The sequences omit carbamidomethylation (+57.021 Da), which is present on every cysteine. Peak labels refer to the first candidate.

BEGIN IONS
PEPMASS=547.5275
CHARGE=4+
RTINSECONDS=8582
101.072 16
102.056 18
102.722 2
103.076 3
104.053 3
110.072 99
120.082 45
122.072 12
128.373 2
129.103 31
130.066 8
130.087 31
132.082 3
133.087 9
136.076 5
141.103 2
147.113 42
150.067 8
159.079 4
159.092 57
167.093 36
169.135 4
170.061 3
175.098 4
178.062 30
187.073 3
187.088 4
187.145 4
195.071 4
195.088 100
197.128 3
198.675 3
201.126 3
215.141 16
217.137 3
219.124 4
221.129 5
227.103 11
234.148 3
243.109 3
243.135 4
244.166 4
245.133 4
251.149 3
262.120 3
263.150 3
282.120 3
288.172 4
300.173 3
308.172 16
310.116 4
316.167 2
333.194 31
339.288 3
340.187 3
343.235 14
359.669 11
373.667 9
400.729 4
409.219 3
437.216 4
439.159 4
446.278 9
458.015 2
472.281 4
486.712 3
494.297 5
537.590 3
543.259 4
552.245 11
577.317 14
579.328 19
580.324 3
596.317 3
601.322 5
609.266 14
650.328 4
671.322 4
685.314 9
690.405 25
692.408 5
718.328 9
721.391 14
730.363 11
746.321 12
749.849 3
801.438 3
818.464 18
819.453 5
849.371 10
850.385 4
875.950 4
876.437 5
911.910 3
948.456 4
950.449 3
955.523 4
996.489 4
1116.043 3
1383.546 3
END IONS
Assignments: 101.072 [imm(Q)]; 102.056 [imm(E)]; 104.053 [imm(M)]; 110.072 [imm(H)]; 120.082 [imm(F)]; 129.103 [y_1-H2O]; 130.087 [y_1-NH3]; 147.113 [y_1]; 159.092 [imm(W)]; 167.093 [a_2]; 195.088 [b_2]; 215.141 [int(LE-CO)]; 217.137 [int(LM-CO)]; 227.103 [int(PE)]; 243.135 [int(LE)]; 245.133 [int(LM)]; 251.149 [int(HL)]; 300.173 [int(LW)]; 308.172 [b_3]; 310.116 [int(N[Deamidated]GH)]; 316.167 [y_2-NH3]; 333.194 [y_2]; 340.187 [int(PEL)]; 373.667 [b_7++]; 409.219 [a_4]; 437.216 [b_4]; 439.159 [int(EN[Deamidated]GH)]; 446.278 [y_3]; 486.712 [b_9++]; 537.590 [b_14+++]; 543.259 [b_10++]; 552.245 [b_5]; 577.317 [y_4]; 609.266 [b_6]; 685.314 [b_12++]; 690.405 [y_5]; 718.328 [a_7]; 721.391 [y_11++]; 746.321 [b_7]; 801.438 [y_6-NH3]; 818.464 [y_6]; 875.950 [y_14++]; 955.523 [y_7]
First choice: GHLEN[Deamidated]GHPELFHQLMLWK (confidence 0.99)
Formula: C101H147N27O26S
Theoretical neutral mass: 2186.0731 Da
Matched intensity: 72%
Cleavages seen: 15 of 17
Protein: Gem-associated protein 5 (GEMIN5, Q8TEQ6)
Taxon: Homo sapiens
Stretches of unproven order: G1-H2, P8-E9

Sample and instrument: Biological source: Homo sapiens. The sample: material: cell line. Peptides were produced with trypsin as the protease. MS/MS fragmentation: HCD.